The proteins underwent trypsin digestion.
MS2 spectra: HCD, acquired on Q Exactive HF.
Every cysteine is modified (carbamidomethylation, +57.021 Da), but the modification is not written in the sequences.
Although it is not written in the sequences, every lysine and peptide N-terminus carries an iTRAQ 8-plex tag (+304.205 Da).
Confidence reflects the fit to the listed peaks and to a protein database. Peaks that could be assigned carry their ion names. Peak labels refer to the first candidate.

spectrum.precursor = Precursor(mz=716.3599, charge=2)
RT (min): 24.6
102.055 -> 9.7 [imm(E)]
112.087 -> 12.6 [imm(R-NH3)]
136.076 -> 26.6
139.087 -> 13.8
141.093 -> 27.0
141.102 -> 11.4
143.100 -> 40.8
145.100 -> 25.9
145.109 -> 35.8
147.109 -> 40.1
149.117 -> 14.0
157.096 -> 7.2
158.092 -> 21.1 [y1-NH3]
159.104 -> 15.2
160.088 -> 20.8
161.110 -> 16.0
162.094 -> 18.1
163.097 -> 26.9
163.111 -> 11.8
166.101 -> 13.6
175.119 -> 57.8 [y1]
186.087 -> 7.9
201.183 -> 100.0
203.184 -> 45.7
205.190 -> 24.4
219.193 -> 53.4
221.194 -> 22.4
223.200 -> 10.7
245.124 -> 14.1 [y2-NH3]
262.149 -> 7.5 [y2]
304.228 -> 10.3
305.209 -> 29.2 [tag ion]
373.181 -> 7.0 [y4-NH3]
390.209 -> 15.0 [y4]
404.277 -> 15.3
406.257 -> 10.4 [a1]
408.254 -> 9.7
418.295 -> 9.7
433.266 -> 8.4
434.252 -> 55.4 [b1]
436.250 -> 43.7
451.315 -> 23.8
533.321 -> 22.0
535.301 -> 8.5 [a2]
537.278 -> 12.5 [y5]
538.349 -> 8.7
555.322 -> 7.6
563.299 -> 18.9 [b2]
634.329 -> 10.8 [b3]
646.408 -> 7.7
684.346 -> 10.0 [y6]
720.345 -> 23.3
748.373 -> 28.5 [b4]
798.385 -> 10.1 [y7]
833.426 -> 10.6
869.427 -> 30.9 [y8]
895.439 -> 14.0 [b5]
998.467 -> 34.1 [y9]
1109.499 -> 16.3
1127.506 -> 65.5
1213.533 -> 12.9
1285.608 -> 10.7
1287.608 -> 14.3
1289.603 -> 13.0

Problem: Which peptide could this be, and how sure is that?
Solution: EEANFFGASR (0.99)

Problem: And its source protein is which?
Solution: Chromophore lyase CpcT/CpeT 1 (cpcT1, B0JQ95), residues 88 to 97.

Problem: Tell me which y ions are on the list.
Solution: y1, y2, y4, y5, y6, y7, y8 and y9.